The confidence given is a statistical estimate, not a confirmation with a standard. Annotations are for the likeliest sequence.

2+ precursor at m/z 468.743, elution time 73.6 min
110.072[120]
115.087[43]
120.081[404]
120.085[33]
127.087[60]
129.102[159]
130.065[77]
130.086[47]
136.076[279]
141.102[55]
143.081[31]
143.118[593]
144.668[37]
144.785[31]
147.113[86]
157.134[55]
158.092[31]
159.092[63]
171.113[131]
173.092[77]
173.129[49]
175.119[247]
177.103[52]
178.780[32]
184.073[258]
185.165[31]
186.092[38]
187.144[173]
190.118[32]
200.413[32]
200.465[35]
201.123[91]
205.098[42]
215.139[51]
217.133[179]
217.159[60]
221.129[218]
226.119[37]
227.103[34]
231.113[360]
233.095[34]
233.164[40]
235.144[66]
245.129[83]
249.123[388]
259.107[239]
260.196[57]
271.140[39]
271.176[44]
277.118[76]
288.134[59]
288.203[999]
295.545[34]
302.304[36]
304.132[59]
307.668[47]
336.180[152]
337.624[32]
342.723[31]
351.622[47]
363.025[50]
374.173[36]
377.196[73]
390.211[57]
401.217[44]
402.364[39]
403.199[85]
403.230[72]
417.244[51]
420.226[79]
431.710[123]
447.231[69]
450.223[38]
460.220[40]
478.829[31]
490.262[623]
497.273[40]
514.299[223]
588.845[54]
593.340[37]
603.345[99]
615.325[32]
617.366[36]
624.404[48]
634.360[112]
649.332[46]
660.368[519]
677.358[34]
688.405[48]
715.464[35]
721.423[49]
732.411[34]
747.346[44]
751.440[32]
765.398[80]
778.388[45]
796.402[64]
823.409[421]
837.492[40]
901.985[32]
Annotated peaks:
y1 +R 175.119
y2 +L 288.203
y3 +D 403.230
y4 +S 490.262
y5 +L 603.345
y6 +G 660.368
b2 +EF 277.118
y1-NH3 158.092
y2-NH3 271.176
b2-H2O 259.107
a2 249.123
imm F 120.081
Rank 1: EFGLSDLR
Match confidence: 99%
Next best: nothing close
PTMs: none | Share of listed intensity explained: 35% | Backbone bonds with an ion: 6 of 7 | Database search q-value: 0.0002 | Measured neutral mass: 935.471 Da

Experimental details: The sample derives from Phaffia rhodozyma. The sample: strain: CBS 6938; genotype: wild type; material: cells; time: 12 h culture; extract: K-ε-GG ubiquitin remnant peptide enrichment. For digestion, trypsin was used. Precursors were fragmented using HCD; instrument: Q Exactive HF-X.